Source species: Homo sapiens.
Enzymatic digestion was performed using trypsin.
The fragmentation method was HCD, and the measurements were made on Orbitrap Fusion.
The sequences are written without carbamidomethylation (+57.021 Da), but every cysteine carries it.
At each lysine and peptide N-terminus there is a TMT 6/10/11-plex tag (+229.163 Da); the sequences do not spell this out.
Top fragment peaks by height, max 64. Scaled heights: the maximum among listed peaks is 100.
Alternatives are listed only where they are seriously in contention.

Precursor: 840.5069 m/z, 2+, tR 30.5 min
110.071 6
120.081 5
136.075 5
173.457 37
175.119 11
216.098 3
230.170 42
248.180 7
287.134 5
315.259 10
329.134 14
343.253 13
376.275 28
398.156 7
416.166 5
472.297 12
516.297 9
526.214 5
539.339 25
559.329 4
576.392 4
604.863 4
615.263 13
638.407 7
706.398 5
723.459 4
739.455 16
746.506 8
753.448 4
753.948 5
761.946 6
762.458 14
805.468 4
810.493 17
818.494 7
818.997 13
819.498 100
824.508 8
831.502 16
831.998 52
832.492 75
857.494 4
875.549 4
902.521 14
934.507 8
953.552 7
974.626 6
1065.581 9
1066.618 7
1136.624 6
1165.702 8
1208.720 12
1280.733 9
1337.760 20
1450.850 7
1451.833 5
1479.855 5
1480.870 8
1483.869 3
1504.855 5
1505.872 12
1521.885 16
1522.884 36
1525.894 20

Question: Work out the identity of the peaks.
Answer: 175.119 y1+, 746.506 y4+, 875.549 y5+, 974.626 y6+, 1208.720 y8+, 604.863 y8++, 1337.760 y9+, 343.253 b1+, 472.297 b2+, 559.329 b3+, 706.398 b4+, 805.468 b5+, 934.507 b6+, 753.448 b9++, 315.259 a1+, 831.502 precursor-H2O++, 831.998 precursor-NH3++, 120.081 imm(F), 230.170 intact tag, 753.948 b9++ M+1, 832.492 precursor-NH3++ M+1

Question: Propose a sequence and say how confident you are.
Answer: IESFVETLKR, near certain, 99%